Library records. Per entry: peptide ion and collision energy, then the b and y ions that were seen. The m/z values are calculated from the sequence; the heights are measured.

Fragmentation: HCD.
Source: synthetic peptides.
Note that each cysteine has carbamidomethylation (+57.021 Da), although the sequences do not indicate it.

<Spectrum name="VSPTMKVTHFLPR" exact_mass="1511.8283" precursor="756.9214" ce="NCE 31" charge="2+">
<Mz>175.119 187.108 272.172 385.208 385.256 499.301 516.249 532.324 564.821 615.345 644.344 663.871 669.383 707.387 743.412 770.431 844.460 869.499 997.594 1128.635 1229.682 1241.671 1326.735 1413.767</Mz>
<intensity>90 30 130 30 60 50 20 90 100 70 30 999 120 310 60 330 20 300 230 120 90 40 70 10</intensity>
<ann>"y(1)" "b(2)" "y(2)" "b(4)" "y(3)" "y(8) 2+" "b(5)" "y(4)" "y(9) 2+" "y(10) 2+" "b(6)" "y(11) 2+" "y(5)" "y(12) 2+" "b(7)" "y(6)" "b(8)" "y(7)" "y(8)" "y(9)" "y(10)" "b(11)" "y(11)" "y(12)"</ann>
</Spectrum>

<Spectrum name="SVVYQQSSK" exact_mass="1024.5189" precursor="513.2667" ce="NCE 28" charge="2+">
<Mz>147.113 187.108 234.145 286.176 321.177 370.682 420.217 449.235 577.294 740.357 839.426</Mz>
<intensity>30 629 30 140 80 30 140 110 250 759 999</intensity>
<ann>"y(1)" "b(2)" "y(2)" "b(3)" "y(3)" "y(6) 2+" "y(7) 2+" "y(4)" "y(5)" "y(6)" "y(7)"</ann>
</Spectrum>

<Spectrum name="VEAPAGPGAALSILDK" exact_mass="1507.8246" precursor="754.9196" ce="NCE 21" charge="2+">
<Mz>147.113 229.118 262.140 300.155 375.224 397.208 468.245 525.267 575.340 605.346 640.864 688.424 705.385 750.378 759.461 821.415 934.499 984.572 1041.594 1112.631 1134.615 1209.684 1247.699 1280.721</Mz>
<intensity>10 90 20 110 90 10 50 90 20 999 579 20 20 20 30 20 10 120 90 30 40 150 10 30</intensity>
<ann>"y(1)" "b(2)" "y(2)" "b(3)" "y(3)" "b(4)" "b(5)" "b(6)" "y(5)" "y(13) 2+" "y(14) 2+" "y(6)" "y(15) 2+" "b(9)" "y(7)" "b(10)" "b(11)" "y(10)" "y(11)" "y(12)" "b(13)" "y(13)" "b(14)" "y(14)"</ann>
</Spectrum>

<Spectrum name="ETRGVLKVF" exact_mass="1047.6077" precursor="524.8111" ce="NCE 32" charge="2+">
<Mz>166.086 265.155 387.199 392.737 393.250 442.272 460.290 506.334 543.289 656.373 784.468 883.536</Mz>
<intensity>170 280 20 100 70 979 90 10 150 779 999 60</intensity>
<ann>"y(1)" "y(2)" "b(3)" "b(7) 2+" "y(3)" "b(8) 2+" "y(8) 2+" "y(4)" "b(5)" "b(6)" "b(7)" "b(8)"</ann>
</Spectrum>